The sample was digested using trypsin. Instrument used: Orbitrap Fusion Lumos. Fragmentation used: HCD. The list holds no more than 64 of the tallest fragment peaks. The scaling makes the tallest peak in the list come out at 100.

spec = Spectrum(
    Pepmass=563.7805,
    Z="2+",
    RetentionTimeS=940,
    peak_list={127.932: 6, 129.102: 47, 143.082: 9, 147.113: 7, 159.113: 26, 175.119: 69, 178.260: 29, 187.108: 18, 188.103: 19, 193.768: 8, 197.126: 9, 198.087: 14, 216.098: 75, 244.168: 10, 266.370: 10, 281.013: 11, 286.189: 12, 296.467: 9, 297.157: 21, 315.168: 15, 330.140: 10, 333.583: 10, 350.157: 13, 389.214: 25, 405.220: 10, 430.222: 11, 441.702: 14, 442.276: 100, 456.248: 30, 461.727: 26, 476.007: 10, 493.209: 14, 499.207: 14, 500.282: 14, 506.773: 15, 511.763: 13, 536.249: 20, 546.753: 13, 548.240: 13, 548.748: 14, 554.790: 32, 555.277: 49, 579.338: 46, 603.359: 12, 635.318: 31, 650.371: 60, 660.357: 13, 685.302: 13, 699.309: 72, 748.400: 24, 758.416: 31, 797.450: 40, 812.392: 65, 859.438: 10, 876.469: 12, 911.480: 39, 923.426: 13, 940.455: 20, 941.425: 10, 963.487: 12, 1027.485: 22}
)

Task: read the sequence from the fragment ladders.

The precursor at m/z 563.7805, charge 2+, has a neutral mass of 1125.546 Da.

With water plus a proton (19.018) as the starting point, the y ladder from the C-terminus reads:
y1 147.113: +128.095 = K
y3 389.214: +242.101 = a mass that would fit N + Q
y4 536.249: +147.035 = M(+15.99)
y5 699.309: +163.060 = Y
y6 812.392: +113.083 = L/I
y7 940.455: +128.063 = Q
y8 1027.485: +87.030 = S
MH+ exceeds the last y ion by 99.07, corresponding to V

Starting from a proton (1.007), the b series reads from the N-terminus:
b2 187.108: +186.101 = a mass that would fit S + V
b3 315.168: +128.060 = Q

From these steps alone: VSQLYM[Oxidation]{242.101}K. Leu and Ile weigh the same, so both are written L.

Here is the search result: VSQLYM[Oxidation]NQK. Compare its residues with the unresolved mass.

Gap 242.101 -> NQ (242.102)
Calculated mass 1125.549 Da; observed 1125.546 Da.

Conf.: confident
Fragment ions: 129.102: y1-H2O | 147.113: y1 | 159.113: a2 | 187.108: b2 | 297.157: b3-H2O | 315.168: b3 | 350.157: y5²⁺ | 389.214: y3 | 536.249: y4 | 555.277: precursor-NH3²⁺ | 635.318: y5-CH4SO | 699.309: y5 | 748.400: y6-CH4SO | 812.392: y6 | 923.426: y7-NH3 | 940.455: y7 | 963.487: y8-CH4SO | 1027.485: y8
Likely co-fragmented peptide: NTNFAHPAVR (2+, m/z 563.79): 175.119: y1 | 216.098: b2 | 330.140: b3 | 442.276: y4 | 579.338: y5 | 650.371: y6 | 685.302: b6 | 911.480: y8